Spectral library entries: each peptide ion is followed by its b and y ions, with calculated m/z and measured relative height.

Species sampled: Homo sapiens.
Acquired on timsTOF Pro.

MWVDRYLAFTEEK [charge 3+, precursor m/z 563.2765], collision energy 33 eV
<pre>
276.16|0.370 [y2]
318.13|0.442 [b2]
405.20|0.957 [y3]
506.25|0.341 [y4]
578.80|0.638 [y9^2+]
636.32|0.928 [y10^2+]
642.32|1.000 [b10^2+]
653.31|0.674 [y5]
685.85|0.558 [y11^2+]
688.32|0.290 [b5]
724.35|0.333 [y6]
778.89|0.688 [y12^2+]
1000.50|0.812 [y8]
1035.51|0.232 [b8]
</pre>

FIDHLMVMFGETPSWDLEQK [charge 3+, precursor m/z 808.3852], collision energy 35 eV
<pre>
404.21|0.074 [y3]
501.75|0.156 [y8^2+]
517.30|0.200 [y4]
552.27|0.748 [y9^2+]
596.29|0.963 [b10^2+]
626.33|0.378 [b5]
660.81|1.000 [b11^2+]
711.33|0.904 [b12^2+]
757.37|0.881 [b6]
803.38|0.074 [b14^2+]
818.40|0.541 [y6]
856.44|0.319 [b7]
905.44|0.637 [y7]
987.48|0.326 [b8]
1002.49|0.948 [y8]
1103.54|0.689 [y9]
1134.55|0.459 [b9]
1191.57|0.496 [b10]
1320.61|0.385 [b11]
1421.66|0.533 [b12]
</pre>

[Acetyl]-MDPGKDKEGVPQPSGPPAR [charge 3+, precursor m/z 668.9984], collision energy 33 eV
<pre>
341.19|0.578 [y7^2+]
343.21|0.472 [y3]
453.74|1.000 [y9^2+]
472.21|0.803 [b8^2+]
584.32|0.458 [y6]
681.37|0.951 [y7]
711.34|0.620 [b13^2+]
809.43|0.613 [y8]
810.43|0.605 [y16^2+]
858.96|0.909 [y17^2+]
906.48|0.768 [y9]
1000.44|0.423 [b9]
1099.51|0.232 [b10]
</pre>

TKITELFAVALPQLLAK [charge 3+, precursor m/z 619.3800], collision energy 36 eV
<pre>
331.23|0.431 [y3]
335.22|0.536 [y6^2+]
444.32|0.508 [y4]
512.33|0.420 [y10^2+]
572.38|0.453 [y5]
573.32|0.453 [b5]
669.43|1.000 [y6]
686.41|0.497 [b6]
757.45|0.520 [y14^2+]
782.51|0.856 [y7]
833.48|0.392 [b7]
853.55|0.503 [y8]
904.51|0.569 [b8]
952.62|0.403 [y9]
1003.58|0.265 [b9]
1023.66|0.221 [y10]
1074.62|0.177 [b10]
1187.70|0.315 [b11]
</pre>

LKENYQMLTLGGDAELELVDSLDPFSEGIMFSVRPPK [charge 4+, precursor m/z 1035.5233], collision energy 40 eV
<pre>
341.22|0.956 [y3]
566.32|0.965 [y10^2+]
776.39|0.531 [b6]
796.42|1.000 [y14^2+]
853.93|0.805 [y15^2+]
888.95|0.956 [b16^2+]
907.43|0.575 [b7]
953.47|0.345 [b17^2+]
953.99|0.761 [y17^2+]
1061.04|0.850 [y19^2+]
1117.58|0.513 [y20^2+]
1291.67|0.602 [b11]
</pre>

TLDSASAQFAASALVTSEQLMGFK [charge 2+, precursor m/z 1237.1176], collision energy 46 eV
<pre>
351.20|1.000 [y3]
482.24|0.789 [y4]
646.30|0.327 [b7]
774.36|0.692 [b8]
921.43|0.231 [b9]
992.47|0.664 [b10]
1040.51|0.510 [y9]
1063.51|0.096 [b11]
1139.58|0.202 [y10]
</pre>

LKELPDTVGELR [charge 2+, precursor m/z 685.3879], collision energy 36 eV
<pre>
288.20|1.000 [y2]
371.23|0.748 [b3]
789.41|0.420 [y7]
886.46|0.403 [y8]
999.55|0.588 [y9]
1128.59|0.462 [y10]
</pre>

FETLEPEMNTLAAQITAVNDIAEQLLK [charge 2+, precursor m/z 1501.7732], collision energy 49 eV
<pre>
491.25|0.825 [b4]
620.29|0.742 [b5]
630.38|0.526 [y5]
701.42|1.000 [y6]
814.50|0.464 [y7]
977.43|0.495 [b8]
1043.57|0.907 [y9]
1142.64|0.577 [y10]
1314.73|0.526 [y12]
1427.81|0.619 [y13]
</pre>

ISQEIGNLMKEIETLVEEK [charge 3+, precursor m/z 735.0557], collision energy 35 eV
<pre>
276.16|0.523 [y2]
405.20|0.883 [y3]
458.22|0.594 [b4]
504.27|0.688 [y4]
557.80|0.914 [b10^2+]
571.31|0.742 [b5]
617.35|0.367 [y5]
674.86|0.820 [y11^2+]
718.40|0.383 [y6]
816.93|0.523 [y14^2+]
847.44|0.703 [y7]
855.46|0.375 [b8]
873.47|0.820 [y15^2+]
937.99|0.422 [y16^2+]
960.52|0.719 [y8]
1002.02|1.000 [y17^2+]
1045.54|0.633 [y18^2+]
1089.57|0.305 [y9]
</pre>